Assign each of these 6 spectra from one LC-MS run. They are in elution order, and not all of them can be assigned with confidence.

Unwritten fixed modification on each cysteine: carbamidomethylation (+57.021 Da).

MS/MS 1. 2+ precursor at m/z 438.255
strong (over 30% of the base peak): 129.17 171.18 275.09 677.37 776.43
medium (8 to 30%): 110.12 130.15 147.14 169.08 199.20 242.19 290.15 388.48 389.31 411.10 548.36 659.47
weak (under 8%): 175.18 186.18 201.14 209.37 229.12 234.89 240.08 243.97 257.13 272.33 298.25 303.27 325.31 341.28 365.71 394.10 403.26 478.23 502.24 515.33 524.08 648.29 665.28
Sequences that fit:
  VVELCKK [high, 98%]
Mods: only the fixed ones; Matched intensity: 63%; Observed mass: 874.495 Da; Stretches of unproven order: L4-C5
Explained peaks: [(147.14, "y1"), (275.09, "y2"), (548.36, "y4"), (677.37, "y5"), (776.43, "y6"), (199.20, "b2"), (129.17, "y1-H2O"), (257.13, "y2-H2O"), (171.18, "a2")]

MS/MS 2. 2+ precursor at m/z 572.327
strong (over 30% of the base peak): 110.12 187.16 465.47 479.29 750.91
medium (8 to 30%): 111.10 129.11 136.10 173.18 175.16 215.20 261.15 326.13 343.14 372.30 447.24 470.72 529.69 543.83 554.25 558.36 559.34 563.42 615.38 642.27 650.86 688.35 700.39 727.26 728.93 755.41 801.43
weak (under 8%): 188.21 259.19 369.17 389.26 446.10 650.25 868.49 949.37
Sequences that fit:
  ADRIEGILTR [high, 99%]
Mods: none; Matched intensity: 36%; Observed mass: 1142.639 Da; Stretches of unproven order: A1-D2
Explained peaks: [(175.16, "y1"), (389.26, "y3"), (559.34, "y5"), (688.35, "y6"), (801.43, "y7"), (479.29, "y8 2+"), (187.16, "b2"), (343.14, "b3"), (642.27, "b6"), (755.41, "b7"), (868.49, "b8"), (259.19, "y2-NH3"), (372.30, "y3-NH3"), (326.13, "b3-NH3"), (369.17, "b7-H2O 2+"), (563.42, "parent-H2O 2+")]

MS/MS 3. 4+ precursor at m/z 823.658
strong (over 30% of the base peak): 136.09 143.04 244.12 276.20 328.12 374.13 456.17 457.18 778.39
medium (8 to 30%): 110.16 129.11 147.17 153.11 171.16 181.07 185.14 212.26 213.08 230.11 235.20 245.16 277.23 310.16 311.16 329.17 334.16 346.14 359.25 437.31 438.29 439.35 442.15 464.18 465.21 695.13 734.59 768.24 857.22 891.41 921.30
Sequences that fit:
  QTVIQDPM[Oxidation]PMEPQGQKPLASAHLTSAAGDTR [low, 50%]
  QTVIQDPMPM[Oxidation]EPQGQKPLASAHLTSAAGDTR [low, 40%]
Too few site-determining ions to place the modification firmly.
Observed mass: 3290.603 Da
Explained peaks (first sequence): [(276.20, "y2"), (778.39, "y8"), (891.41, "y9"), (734.59, "y15 2+"), (230.11, "b2"), (442.15, "b4"), (374.13, "y3-NH3"), (213.08, "b2-NH3"), (311.16, "b3-H2O"), (110.16, "imm. H")]

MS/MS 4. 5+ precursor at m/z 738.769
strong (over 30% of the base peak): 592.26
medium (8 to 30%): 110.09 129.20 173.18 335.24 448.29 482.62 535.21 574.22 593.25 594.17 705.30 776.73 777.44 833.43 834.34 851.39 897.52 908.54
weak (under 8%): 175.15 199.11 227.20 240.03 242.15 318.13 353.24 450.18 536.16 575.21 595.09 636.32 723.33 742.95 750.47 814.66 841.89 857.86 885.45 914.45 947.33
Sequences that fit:
  SLQHQEQLEDSKELQPVVSHQETSVGALGSLCR [fairly high, 90%]
Mods: only the fixed ones; Matched intensity: 67%; Observed mass: 3688.809 Da; Stretches of unproven order: S1-E6, E9-Q15, P16-A27
Explained peaks: [(175.15, "y1"), (335.24, "y2"), (448.29, "y3"), (535.21, "y4"), (592.26, "y5"), (705.30, "y6"), (723.33, "b6"), (851.39, "b7"), (482.62, "b8 2+"), (897.52, "b15 2+"), (318.13, "y2-NH3"), (574.22, "y5-H2O"), (914.45, "y9-H2O"), (841.89, "y16-H2O 2+"), (173.18, "a2"), (776.73, "b13 2+ or y7"), (110.09, "imm. H"), (536.16, "y4 iso1"), (593.25, "y5 iso1")]

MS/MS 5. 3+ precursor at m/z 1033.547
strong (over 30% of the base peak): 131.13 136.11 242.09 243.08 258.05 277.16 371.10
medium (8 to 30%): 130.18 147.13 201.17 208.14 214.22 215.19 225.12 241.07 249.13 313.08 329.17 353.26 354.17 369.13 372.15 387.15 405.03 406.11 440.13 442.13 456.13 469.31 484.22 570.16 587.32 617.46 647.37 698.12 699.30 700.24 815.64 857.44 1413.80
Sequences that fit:
  LQEIYLQAEEQEVLPEELSNRLEVVK [fairly high, 90%]
Mods: none; Matched intensity: 42%; Observed mass: 3097.619 Da; Stretches of unproven order: L1-Q2, L6-S19, N20-R21, L22-V25
Explained peaks: [(147.13, "y1"), (587.32, "y5"), (857.44, "y7"), (242.09, "b2"), (371.10, "b3"), (484.22, "b4"), (647.37, "b5"), (225.12, "b2-NH3"), (354.17, "b3-NH3"), (136.11, "imm. Y"), (372.15, "b3 iso1")]

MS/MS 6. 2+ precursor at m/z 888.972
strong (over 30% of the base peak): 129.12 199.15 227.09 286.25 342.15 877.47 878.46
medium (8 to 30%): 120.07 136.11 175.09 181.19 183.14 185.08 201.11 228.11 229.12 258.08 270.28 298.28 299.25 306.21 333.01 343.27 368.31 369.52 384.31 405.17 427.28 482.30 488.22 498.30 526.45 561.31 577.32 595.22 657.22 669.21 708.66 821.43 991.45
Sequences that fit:
  ILDIANM[Oxidation]LGLSNTVMR [fairly high, 90%]
Mods: oxidation on M7; Matched intensity: 34%; Observed mass: 1775.929 Da; Stretches of unproven order: I4-L8, G9-T13
Explained peaks: [(175.09, "y1"), (306.21, "y2"), (405.17, "y3"), (877.47, "y8"), (227.09, "b2"), (342.15, "b3"), (488.22, "y4-H2O"), (199.15, "a2"), (427.28, "a4"), (498.30, "a5")]

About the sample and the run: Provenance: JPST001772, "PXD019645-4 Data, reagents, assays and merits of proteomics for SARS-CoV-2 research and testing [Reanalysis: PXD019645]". Enzyme: trypsin. The instrument in this experiment was Orbitrap Fusion Lumos. Fragment masses are of low resolution, good to about 0.5 m/z.